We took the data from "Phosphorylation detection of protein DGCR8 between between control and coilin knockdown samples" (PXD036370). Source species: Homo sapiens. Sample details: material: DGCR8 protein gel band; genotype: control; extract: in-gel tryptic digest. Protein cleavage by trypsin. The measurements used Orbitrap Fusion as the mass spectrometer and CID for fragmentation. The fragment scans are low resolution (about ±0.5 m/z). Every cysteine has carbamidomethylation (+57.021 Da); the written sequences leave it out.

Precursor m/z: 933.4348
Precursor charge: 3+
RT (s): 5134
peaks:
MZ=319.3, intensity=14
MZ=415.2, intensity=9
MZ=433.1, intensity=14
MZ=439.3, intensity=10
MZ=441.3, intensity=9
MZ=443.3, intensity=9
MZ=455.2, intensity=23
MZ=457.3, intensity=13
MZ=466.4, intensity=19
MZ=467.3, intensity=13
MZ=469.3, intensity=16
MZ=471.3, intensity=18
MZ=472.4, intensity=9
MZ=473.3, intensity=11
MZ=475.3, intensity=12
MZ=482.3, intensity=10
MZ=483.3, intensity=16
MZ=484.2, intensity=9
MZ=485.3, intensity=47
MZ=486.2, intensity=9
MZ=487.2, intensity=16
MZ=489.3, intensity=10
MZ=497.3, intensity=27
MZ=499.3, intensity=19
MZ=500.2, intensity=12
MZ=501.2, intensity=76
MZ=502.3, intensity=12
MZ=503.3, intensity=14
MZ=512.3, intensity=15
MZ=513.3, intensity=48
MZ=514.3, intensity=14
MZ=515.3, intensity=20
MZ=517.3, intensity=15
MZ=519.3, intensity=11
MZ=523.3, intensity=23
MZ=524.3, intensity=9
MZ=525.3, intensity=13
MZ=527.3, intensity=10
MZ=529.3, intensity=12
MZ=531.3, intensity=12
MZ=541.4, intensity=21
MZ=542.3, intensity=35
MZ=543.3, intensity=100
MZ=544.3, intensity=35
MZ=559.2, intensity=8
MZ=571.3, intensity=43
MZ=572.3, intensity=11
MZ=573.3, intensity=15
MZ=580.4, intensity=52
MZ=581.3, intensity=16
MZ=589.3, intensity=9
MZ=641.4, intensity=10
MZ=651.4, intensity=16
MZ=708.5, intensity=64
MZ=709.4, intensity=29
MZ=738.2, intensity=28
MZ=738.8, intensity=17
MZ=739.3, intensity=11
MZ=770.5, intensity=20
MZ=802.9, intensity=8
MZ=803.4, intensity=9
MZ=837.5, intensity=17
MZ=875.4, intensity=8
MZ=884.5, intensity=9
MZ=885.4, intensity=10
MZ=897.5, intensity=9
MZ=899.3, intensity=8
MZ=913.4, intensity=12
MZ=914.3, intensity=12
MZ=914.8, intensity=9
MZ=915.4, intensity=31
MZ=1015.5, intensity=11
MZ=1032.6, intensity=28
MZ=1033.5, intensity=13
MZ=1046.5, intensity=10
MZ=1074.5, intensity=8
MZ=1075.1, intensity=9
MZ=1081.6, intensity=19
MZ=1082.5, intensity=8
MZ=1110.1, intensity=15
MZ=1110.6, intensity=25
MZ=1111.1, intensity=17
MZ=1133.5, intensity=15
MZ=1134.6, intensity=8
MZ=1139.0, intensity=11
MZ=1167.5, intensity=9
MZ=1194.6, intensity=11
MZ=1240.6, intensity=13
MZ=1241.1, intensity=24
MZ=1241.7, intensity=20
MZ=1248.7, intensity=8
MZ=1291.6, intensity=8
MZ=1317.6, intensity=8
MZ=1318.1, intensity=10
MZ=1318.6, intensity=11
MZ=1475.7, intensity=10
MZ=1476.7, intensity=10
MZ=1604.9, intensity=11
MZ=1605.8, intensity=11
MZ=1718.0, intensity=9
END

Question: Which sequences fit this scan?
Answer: AVLDELEDFTDNLELDEEGAGGFTAK (firm, 99%)

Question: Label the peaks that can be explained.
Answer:
- y3, 319.3
- y4, 466.4
- y5, 523.3
- y5 M+1, 524.3
- y11(2+), 541.4
- y6, 580.4
- y6 M+1, 581.3
- b6, 641.4
- y7, 651.4
- y8, 708.5
- y8 M+1, 709.4
- b7, 770.5
- b14(2+), 802.9
- y9, 837.5
- b8, 885.4
- b9, 1032.6
- b9 M+1, 1033.5
- b19(2+), 1074.5
- y11, 1081.6
- y11 M+1, 1082.5
- b20(2+), 1110.1
- b10, 1133.5
- b10 M+1, 1134.6
- y12, 1194.6
- b23(2+), 1240.6
- b11, 1248.7
- b13, 1475.7
- b13 M+1, 1476.7
- b14, 1604.9
- b14 M+1, 1605.8
- b15, 1718.0